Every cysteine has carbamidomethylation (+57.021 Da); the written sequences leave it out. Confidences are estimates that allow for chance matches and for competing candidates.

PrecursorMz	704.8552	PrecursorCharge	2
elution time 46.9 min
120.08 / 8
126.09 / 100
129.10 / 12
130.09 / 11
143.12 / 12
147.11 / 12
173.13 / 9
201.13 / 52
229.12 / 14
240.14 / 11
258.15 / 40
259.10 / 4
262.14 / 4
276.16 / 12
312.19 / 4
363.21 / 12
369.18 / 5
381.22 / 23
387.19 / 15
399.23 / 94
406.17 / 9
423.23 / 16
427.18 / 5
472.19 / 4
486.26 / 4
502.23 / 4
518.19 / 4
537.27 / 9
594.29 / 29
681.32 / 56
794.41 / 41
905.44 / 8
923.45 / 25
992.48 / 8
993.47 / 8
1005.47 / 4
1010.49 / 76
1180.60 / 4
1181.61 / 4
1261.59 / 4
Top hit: DLK(ac)SELSGNFEK (95%)
Elemental formula: C61H97N15O23
Error: +5.4 ppm
Cleavages seen: 10 of 11
Protein: Annexin A11 (ANXA11, P50995)
Location: 253-264
Interpreted peaks:
120.08 / 8 "Imm-F"
126.09 / 100 "Imm-K(ac)-NH3"
129.10 / 12 "y1-H2O"
130.09 / 11 "y1-NH3"
143.12 / 12 "Imm-K(ac)"
147.11 / 12 "y1"
173.13 / 9 "n/a"
201.13 / 52 "a2"
229.12 / 14 "b2"
240.14 / 11 "n/a"
258.15 / 40 "y2-H2O"
259.10 / 4 "internal SGN"
262.14 / 4 "n/a"
276.16 / 12 "y2"
312.19 / 4 "n/a"
363.21 / 12 "n/a"
369.18 / 5 "internal K(ac)SE-H2O"
381.22 / 23 "b3-H2O"
387.19 / 15 "internal K(ac)SE"
399.23 / 94 "b3"
406.17 / 9 "internal SGNF"
423.23 / 16 "y3"
427.18 / 5 "n/a"
472.19 / 4 "n/a"
486.26 / 4 "b4"
502.23 / 4 "n/a"
518.19 / 4 "n/a"
537.27 / 9 "y4"
594.29 / 29 "y5"
681.32 / 56 "y6"
794.41 / 41 "y7"
905.44 / 8 "y8-H2O"
923.45 / 25 "y8"
992.48 / 8 "y9-H2O"
993.47 / 8 "n/a"
1005.47 / 4 "n/a"
1010.49 / 76 "y9"
1180.60 / 4 "n/a"
1181.61 / 4 "n/a"
1261.59 / 4 "n/a"

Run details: Organism(s): Homo sapiens. Peptides were generated by digestion with trypsin. Fragmentation technique: HCD.